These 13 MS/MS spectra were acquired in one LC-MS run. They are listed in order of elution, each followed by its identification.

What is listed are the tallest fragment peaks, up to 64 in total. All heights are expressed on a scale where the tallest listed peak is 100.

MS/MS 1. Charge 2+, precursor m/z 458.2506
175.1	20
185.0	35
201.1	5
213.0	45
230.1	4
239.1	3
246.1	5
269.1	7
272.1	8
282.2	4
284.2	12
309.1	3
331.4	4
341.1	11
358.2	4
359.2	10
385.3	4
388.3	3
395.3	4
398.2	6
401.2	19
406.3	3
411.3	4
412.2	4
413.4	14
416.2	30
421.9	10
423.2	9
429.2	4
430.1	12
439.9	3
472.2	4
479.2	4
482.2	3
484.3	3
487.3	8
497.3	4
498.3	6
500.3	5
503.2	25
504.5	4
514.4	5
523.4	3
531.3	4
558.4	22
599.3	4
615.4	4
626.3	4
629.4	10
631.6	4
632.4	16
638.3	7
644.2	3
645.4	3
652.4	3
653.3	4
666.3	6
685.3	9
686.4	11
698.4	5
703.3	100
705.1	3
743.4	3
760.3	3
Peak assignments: 175.1 = y1; 272.1 = y2; 359.2 = y3; 416.2 = y4; 503.2 = y5; 632.4 = y6; 703.3 = y7; 213.0 = b2; 284.2 = b3; 500.3 = b5; 644.2 = b7; 341.1 = y3-H2O; 398.2 = y4-H2O; 685.3 = y7-H2O; 686.4 = y7-NH3; 395.3 = b4-H2O; 482.2 = b5-H2O; 626.3 = b7-H2O; 185.0 = a2
Peptide call: VLAESGSPR [almost certain]
Theoretical neutral mass: 914.4821 Da
Observed mass: 914.487 Da

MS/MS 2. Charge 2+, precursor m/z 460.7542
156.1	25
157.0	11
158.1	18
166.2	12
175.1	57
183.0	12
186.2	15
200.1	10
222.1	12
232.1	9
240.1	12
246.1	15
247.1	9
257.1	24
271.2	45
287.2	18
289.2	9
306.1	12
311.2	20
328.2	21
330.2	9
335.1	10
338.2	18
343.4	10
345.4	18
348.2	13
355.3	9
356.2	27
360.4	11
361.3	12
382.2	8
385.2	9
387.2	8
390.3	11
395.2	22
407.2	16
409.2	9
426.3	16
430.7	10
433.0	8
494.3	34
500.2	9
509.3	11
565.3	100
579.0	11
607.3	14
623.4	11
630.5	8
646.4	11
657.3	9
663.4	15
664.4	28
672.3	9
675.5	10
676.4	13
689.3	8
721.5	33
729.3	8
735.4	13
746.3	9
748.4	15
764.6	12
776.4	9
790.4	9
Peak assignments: 175.1 = y1; 232.1 = y2; 395.2 = y3; 494.3 = y4; 565.3 = y5; 664.4 = y6; 735.4 = y7; 186.2 = b2; 257.1 = b3; 356.2 = b4; 689.3 = b7; 746.3 = b8; 240.1 = b3-NH3; 338.2 = b4-H2O; 509.3 = b6-NH3; 729.3 = b8-NH3; 158.1 = a2 or y1-NH3
Peptide call: ANAVAVYGR [almost certain]
Theoretical neutral mass: 919.4876 Da
Observed mass: 919.494 Da

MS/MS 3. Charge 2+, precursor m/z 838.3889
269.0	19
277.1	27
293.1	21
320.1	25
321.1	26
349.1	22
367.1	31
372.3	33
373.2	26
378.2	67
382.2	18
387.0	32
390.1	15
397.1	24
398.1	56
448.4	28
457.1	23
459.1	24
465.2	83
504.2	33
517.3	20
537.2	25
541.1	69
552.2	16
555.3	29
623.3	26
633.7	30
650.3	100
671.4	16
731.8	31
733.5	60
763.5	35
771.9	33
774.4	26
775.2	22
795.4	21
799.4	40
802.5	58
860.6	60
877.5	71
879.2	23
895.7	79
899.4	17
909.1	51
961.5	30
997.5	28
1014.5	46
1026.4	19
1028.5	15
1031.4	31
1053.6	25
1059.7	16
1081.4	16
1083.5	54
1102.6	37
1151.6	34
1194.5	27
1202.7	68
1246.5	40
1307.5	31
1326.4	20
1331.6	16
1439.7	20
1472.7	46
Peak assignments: 465.2 = y4; 650.3 = y6; 763.5 = y7; 877.5 = y8; 1014.5 = y9; 1202.7 = y11; 799.4 = b8; 1026.4 = b10; 1083.5 = b11; 1472.7 = b14; 997.5 = y9-NH3; 457.1 = b5-NH3; 1194.5 = b12-NH3; 1307.5 = b13-H2O; 448.4 = y4-NH3 or b9-H2O²⁺
Peptide call: GC[Carbamidomethyl]QGATSHNLGQNFGK [almost certain]
Theoretical neutral mass: 1674.7533 Da
Observed mass: 1674.763 Da

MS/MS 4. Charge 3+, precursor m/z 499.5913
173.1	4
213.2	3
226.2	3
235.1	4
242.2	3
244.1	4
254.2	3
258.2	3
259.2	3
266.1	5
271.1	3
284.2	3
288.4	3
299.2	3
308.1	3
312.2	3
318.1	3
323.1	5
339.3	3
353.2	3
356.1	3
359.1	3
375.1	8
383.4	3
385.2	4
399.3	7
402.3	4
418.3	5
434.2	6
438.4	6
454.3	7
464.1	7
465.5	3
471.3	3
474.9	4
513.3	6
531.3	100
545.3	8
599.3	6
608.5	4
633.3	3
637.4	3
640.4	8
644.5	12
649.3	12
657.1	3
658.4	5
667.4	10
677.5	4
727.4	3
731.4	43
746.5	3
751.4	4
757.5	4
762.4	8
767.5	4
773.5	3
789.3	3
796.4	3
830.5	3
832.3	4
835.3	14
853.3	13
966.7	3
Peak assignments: 434.2 = y4; 531.3 = y5; 644.5 = y6; 731.4 = y7; 830.5 = y8; 667.4 = b6; 853.3 = b8; 513.3 = y5-H2O; 649.3 = b6-H2O; 835.3 = b8-H2O
Peptide call: HHYAGTVSIPGTEK [highly likely]
Theoretical neutral mass: 1495.7419 Da
Observed mass: 1495.752 Da

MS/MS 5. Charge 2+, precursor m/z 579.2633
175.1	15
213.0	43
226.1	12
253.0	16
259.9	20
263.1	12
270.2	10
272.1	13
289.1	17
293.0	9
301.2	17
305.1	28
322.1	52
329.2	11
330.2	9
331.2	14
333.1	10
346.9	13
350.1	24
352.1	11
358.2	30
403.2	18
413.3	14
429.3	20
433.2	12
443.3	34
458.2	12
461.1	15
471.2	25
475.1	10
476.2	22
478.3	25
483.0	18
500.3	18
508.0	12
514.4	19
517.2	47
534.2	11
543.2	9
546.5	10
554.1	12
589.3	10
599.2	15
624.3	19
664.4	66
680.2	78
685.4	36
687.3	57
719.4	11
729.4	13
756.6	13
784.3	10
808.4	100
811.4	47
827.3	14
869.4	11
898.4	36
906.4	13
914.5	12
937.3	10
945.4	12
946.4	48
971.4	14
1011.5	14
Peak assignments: 175.1 = y1; 289.1 = y3; 403.2 = y4; 517.2 = y5; 680.2 = y6; 808.4 = y7; 971.4 = y8; 350.1 = b2; 478.3 = b3; 869.4 = b6; 272.1 = y3-NH3; 461.1 = b3-NH3; 624.3 = b4-NH3; 322.1 = a2
Peptide call: WYQYNNGGR [almost certain]
Theoretical neutral mass: 1156.5050 Da
Observed mass: 1156.512 Da

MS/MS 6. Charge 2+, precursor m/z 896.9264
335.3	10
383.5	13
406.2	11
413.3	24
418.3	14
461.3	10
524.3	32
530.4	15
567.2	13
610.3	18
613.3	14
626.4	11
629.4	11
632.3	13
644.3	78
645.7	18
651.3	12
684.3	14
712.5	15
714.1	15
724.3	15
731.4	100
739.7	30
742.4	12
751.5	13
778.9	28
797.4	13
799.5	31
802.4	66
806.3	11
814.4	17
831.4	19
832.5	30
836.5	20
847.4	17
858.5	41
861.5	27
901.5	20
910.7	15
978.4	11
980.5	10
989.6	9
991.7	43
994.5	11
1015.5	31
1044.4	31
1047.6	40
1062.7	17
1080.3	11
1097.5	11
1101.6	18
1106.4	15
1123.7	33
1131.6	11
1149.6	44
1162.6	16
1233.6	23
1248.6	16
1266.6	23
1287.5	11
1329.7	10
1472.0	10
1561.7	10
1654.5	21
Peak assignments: 644.3 = y5; 731.4 = y6; 802.4 = y7; 901.5 = y8; 1015.5 = y9; 1162.6 = y10; 1233.6 = y11; 991.7 = b9; 1062.7 = b10; 1149.6 = b11; 626.4 = y5-H2O; 413.3 = b4-H2O; 613.3 = b6-H2O; 1131.6 = b11-H2O
Peptide call: TESIEAFNVASPDEQR [highly likely]
Theoretical neutral mass: 1791.8275 Da
Observed mass: 1791.838 Da

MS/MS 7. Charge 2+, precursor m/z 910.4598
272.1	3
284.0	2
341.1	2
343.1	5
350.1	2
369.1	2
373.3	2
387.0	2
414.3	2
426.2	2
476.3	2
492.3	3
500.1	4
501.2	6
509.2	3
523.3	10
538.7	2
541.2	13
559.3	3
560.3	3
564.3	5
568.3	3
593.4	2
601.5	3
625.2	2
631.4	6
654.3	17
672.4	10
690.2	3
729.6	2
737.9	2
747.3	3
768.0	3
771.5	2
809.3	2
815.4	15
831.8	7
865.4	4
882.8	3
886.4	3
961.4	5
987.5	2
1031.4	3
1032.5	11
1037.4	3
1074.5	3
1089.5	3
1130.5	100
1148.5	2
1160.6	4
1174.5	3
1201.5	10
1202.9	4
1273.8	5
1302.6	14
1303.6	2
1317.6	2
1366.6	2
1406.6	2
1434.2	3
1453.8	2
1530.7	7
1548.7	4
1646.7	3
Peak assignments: 272.1 = y2; 343.1 = y3; 414.3 = y4; 815.4 = y9; 886.4 = y10; 1130.5 = y12; 1201.5 = y13; 1302.6 = y14; 768.0 = y16²⁺; 387.0 = b4; 690.2 = b7; 1406.6 = b15; 1548.7 = b17; 654.3 = y7-NH3; 369.1 = b4-H2O; 500.1 = b5-H2O; 501.2 = b5-NH3; 672.4 = b7-H2O; 987.5 = b10-H2O; 1074.5 = b11-H2O; 1317.6 = b14-H2O; 1530.7 = b17-H2O; 1303.6 = y14 M+1
Peptide call: LTATMTAPFASGEGAAAPR [almost certain]
Theoretical neutral mass: 1818.8934 Da
Observed mass: 1818.905 Da

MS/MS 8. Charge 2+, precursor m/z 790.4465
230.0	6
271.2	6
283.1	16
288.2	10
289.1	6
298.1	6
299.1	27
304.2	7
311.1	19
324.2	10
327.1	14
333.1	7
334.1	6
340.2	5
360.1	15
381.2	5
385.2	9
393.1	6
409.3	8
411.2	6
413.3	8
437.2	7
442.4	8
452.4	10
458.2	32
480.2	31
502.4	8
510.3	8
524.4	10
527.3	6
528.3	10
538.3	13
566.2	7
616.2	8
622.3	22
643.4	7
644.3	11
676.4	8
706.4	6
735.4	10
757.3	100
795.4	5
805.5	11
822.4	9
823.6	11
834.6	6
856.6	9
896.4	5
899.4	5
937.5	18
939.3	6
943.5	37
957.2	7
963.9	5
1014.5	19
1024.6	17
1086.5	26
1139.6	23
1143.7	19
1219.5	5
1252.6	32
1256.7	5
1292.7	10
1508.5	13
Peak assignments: 304.2 = y2; 757.3 = y6; 856.6 = y7; 943.5 = y8; 1014.5 = y9; 1143.7 = y10; 1256.7 = y11; 324.2 = b3; 437.2 = b4; 566.2 = b5; 823.6 = b8; 643.4 = y5-NH3; 676.4 = y12-H2O²⁺; 706.4 = b7-H2O; 805.5 = b8-H2O; 409.3 = a4; 538.3 = a5; 795.4 = a8
Peptide call: LPLIEASVPQVEER [almost certain]
Theoretical neutral mass: 1578.8617 Da
Observed mass: 1578.878 Da

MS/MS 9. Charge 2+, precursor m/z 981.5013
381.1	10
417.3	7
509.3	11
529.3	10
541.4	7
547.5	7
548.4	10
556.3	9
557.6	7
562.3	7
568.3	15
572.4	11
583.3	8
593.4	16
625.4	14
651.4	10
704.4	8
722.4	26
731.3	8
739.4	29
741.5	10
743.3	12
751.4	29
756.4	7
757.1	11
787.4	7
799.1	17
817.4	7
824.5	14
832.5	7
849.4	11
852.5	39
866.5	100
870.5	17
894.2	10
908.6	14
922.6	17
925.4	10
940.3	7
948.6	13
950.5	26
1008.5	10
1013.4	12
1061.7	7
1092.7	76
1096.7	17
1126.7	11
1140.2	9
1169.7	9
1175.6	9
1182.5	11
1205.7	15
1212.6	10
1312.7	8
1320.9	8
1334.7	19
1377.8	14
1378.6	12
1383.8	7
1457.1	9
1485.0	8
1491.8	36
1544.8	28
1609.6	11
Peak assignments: 593.4 = y5; 751.4 = y7; 866.5 = y8; 1092.7 = y10; 1205.7 = y11; 1320.9 = y12; 1377.8 = y13; 1491.8 = y14; 870.5 = b8; 1096.7 = b10; 1312.7 = b12; 849.4 = y8-NH3; 568.3 = b5-NH3; 625.4 = b6-NH3; 739.4 = b7-H2O; 852.5 = b8-H2O
Peptide call: EVLENGDIIIDTGNANFK [almost certain]
Theoretical neutral mass: 1960.9742 Da
Observed mass: 1960.988 Da

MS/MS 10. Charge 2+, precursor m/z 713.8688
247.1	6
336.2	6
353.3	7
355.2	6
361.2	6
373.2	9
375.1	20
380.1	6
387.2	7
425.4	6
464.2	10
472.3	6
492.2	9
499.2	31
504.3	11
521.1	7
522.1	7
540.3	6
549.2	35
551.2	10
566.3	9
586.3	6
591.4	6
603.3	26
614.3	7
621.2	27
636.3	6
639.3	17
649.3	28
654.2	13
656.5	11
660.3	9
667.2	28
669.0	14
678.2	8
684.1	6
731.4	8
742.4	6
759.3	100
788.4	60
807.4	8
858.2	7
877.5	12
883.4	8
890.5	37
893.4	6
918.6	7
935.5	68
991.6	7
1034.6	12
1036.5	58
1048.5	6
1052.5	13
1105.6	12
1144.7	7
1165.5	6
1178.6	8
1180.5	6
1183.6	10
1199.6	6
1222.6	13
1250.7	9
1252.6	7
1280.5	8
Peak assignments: 375.1 = y3; 603.3 = y5; 731.4 = y6; 788.4 = y7; 935.5 = y8; 1036.5 = y9; 1183.6 = y10; 492.2 = b5; 639.3 = b6; 1052.5 = b10; 1280.5 = b12; 586.3 = y5-NH3; 1165.5 = y10-H2O; 373.2 = b4-H2O; 621.2 = b6-H2O; 678.2 = b7-H2O; 807.4 = b8-NH3; 1034.6 = b10-H2O; 464.2 = a5
Peptide call: GVSFTFGQDIVEK [almost certain]
Theoretical neutral mass: 1425.7140 Da
Observed mass: 1425.723 Da

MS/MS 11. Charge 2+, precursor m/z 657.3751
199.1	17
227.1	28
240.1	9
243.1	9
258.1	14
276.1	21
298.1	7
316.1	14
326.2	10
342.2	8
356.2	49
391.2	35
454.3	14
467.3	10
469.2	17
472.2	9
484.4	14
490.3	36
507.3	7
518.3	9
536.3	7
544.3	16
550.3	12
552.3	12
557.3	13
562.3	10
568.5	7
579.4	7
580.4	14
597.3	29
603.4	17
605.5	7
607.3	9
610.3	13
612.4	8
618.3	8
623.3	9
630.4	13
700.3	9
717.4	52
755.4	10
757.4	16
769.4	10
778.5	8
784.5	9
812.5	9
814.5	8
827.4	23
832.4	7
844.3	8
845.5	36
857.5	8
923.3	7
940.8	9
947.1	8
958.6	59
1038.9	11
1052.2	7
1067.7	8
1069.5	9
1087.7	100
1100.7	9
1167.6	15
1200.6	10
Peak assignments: 276.1 = y2; 391.2 = y3; 490.3 = y4; 603.4 = y5; 717.4 = y6; 845.5 = y7; 958.6 = y8; 1087.7 = y9; 544.3 = y9²⁺; 1200.6 = y10; 227.1 = b2; 356.2 = b3; 469.2 = b4; 597.3 = b5; 1167.6 = b10; 258.1 = y2-H2O; 472.2 = y4-H2O; 700.3 = y6-NH3; 579.4 = b5-H2O; 580.4 = b5-NH3; 199.1 = a2
Peptide call: ILELQNLVDEK [almost certain]
Theoretical neutral mass: 1312.7238 Da
Observed mass: 1312.736 Da

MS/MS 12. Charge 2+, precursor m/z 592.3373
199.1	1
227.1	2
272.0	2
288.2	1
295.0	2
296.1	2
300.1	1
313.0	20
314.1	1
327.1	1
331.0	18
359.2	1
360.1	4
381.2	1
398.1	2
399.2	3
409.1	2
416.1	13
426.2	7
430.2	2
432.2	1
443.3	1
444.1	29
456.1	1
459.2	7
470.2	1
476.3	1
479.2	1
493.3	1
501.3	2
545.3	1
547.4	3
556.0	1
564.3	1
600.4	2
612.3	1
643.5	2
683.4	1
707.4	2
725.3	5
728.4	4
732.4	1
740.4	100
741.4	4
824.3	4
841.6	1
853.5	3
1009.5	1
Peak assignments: 360.1 = y3; 459.2 = y4; 643.5 = y6; 740.4 = y7; 853.5 = y8; 331.0 = b3; 444.1 = b4; 725.3 = b7; 824.3 = b8; 313.0 = b3-H2O; 426.2 = b4-H2O; 416.1 = a4; 741.4 = y7 M+1
Peptide call: GSWLPALVNAR [almost certain]
Theoretical neutral mass: 1182.6509 Da
Observed mass: 1182.660 Da

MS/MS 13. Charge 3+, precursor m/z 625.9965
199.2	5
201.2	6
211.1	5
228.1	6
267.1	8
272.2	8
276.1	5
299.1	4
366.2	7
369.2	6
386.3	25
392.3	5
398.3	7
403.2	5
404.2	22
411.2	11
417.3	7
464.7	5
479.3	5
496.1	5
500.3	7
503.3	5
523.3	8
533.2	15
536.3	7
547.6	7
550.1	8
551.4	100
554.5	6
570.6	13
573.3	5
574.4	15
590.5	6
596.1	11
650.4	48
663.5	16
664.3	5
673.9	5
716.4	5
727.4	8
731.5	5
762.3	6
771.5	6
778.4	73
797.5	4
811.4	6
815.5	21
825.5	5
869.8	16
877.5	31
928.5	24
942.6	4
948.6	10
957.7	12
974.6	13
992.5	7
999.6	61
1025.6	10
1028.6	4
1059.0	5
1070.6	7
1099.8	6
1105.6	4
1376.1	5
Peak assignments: 404.2 = y3; 551.4 = y4; 650.4 = y5; 778.4 = y6; 877.5 = y7; 948.6 = y8; 398.3 = b5; 815.5 = b9; 928.5 = b10; 464.7 = b10²⁺; 999.6 = b11; 500.3 = b11²⁺; 663.5 = b14²⁺; 386.3 = y3-H2O; 228.1 = a3; 716.4 = a8
Peptide call: SPAAAC[Carbamidomethyl]VSALAVQVFQEK [almost certain]
Theoretical neutral mass: 1874.9560 Da
Observed mass: 1874.968 Da

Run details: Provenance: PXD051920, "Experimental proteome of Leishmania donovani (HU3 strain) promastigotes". Sampled organism(s): Leishmania donovani. Conditions of this sample: strain: HU3; material: promastigote cells; time: mid-logarithmic growth phase; medium: RPMI with 10% fetal bovine serum and hemin. The peptides come from proteins digested with trypsin. Measurements were performed with LTQ Orbitrap Velos as the instrument. Expect fragment mass errors of up to 0.5 m/z.